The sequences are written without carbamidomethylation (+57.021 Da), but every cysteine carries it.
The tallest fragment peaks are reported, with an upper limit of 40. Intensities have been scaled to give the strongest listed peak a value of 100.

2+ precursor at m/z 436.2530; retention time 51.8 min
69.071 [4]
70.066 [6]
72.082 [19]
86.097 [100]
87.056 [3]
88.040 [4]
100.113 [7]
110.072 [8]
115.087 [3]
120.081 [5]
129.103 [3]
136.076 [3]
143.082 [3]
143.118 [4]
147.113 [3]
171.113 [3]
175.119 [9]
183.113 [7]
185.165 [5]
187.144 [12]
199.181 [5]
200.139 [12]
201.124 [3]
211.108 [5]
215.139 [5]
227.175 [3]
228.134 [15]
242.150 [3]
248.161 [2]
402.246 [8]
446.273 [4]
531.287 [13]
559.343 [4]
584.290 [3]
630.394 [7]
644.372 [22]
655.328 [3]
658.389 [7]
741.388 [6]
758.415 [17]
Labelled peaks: 86.097 = imm(L/I); 87.056 = imm(N); 175.119 = y1; 200.139 = a2; 211.108 = b2-NH3; 228.134 = b2; 402.246 = y3; 531.287 = y4; 644.372 = y5; 741.388 = y6-NH3; 758.415 = y6
Interpretation: INLENLR (prob. 98%)
Formula: C37H66N12O12 | Calculated mass: 870.4923 Da | Precursor mass error: -1.0 ppm | Matched intensity: 58% | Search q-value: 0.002 | Measured neutral mass: 870.491 Da | Residues the ladder does not order: N5-L6

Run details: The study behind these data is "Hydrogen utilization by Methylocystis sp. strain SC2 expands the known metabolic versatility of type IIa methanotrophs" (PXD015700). This sample is of Methylocystis hydrogenophila origin. Sample conditions: strain: SC2; material: cells. Enzyme used for proteolysis: trypsin. Instrument = Q Exactive.